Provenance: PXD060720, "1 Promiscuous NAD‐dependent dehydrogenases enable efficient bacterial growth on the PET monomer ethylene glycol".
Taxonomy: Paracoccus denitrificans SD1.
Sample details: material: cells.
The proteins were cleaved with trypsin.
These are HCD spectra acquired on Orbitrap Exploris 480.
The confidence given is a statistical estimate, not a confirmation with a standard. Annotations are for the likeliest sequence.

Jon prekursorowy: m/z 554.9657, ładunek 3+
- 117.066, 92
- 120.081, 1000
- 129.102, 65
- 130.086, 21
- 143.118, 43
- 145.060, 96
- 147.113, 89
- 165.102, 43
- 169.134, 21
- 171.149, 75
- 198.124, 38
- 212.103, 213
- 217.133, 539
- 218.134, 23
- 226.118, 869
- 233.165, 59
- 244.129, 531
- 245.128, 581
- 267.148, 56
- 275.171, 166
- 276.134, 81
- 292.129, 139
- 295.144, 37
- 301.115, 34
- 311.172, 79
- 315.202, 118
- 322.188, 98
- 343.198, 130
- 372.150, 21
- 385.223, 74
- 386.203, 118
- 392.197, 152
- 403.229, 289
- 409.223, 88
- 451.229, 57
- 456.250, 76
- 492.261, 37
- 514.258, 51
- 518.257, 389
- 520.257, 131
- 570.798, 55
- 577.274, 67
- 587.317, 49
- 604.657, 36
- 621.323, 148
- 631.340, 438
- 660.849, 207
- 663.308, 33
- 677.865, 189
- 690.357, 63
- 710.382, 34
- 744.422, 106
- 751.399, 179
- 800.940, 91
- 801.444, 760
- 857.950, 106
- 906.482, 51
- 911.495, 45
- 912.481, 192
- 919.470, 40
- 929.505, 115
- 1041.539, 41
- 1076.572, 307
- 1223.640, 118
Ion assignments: 117.066 [a2] | 120.081 [Imm-F] | 129.102 [y1-18] | 130.086 [y1-17] | 145.060 [b2] | 147.113 [y1] | 217.133 [int(PF-28)] | 218.134 [int(PF-28) iso1] | 226.118 [b3-18] | 244.129 [b3] | 245.128 [int(PF)] | 267.148 [int(FF-28)] | 275.171 [y3] | 276.134 [int(FQ)] | 295.144 [int(FF)] | 301.115 [int(DQG)] | 315.202 [a4] | 343.198 [b4] | 372.150 [int(DQGA)] | 386.203 [y4-17] | 392.197 [int(PFF)] | 403.229 [y4] | 456.250 [y9-18(2+)] | 518.257 [y5] | 520.257 [int(PFFQ)] | 577.274 [int(PFFQG)] | 587.317 [b6] | 631.340 [y6] | 660.849 [y12(2+)] | 690.357 [int(PFFQGL)] | 710.382 [y13(2+)] | 744.422 [y7] | 751.399 [y14-17(2+)] | 801.444 [y8] | 911.495 [y9-18] | 912.481 [y9-17] | 919.470 [b9] | 929.505 [y9] | 1076.572 [y10] | 1223.640 [y11]
Potential peptides:
* GSVVPFFQGLIDQGAK (99%)
Mods: none; Formula: C77H119N19O22; Mass error: -1.5 ppm; Intensity explained: 82%; Cleavages seen: 13 of 15; Source protein: Polysaccharide biosynthesis protein CapD (Pden_0093, A1AY66); Observed mass: 1661.875 Da; Order not fixed by the main ion series: G1-S2, G14-A15